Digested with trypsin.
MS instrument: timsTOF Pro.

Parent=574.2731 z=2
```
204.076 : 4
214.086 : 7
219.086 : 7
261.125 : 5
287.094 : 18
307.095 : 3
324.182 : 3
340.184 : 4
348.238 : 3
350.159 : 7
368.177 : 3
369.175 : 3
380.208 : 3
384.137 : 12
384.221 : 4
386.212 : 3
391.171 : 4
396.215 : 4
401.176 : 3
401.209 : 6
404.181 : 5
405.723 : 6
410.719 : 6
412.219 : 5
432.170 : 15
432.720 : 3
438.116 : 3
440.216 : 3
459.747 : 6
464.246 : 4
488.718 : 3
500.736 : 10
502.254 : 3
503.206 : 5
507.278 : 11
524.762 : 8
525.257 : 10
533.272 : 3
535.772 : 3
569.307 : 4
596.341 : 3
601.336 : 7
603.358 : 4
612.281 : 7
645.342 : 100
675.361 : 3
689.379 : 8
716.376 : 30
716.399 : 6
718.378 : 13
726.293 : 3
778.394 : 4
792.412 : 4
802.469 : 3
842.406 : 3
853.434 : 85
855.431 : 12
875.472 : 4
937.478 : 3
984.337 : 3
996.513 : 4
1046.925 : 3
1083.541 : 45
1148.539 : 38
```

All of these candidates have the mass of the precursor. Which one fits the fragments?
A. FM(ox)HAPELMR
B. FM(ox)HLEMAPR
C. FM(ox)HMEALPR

Answer: A, FM(ox)HAPELMR.

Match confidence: 99%
Explained peaks: 645.342 -> y5, 716.376 -> y6, 853.434 -> y7, 500.736 -> y8(2+), 432.170 -> b3, 503.206 -> b4, 340.184 -> int. PEL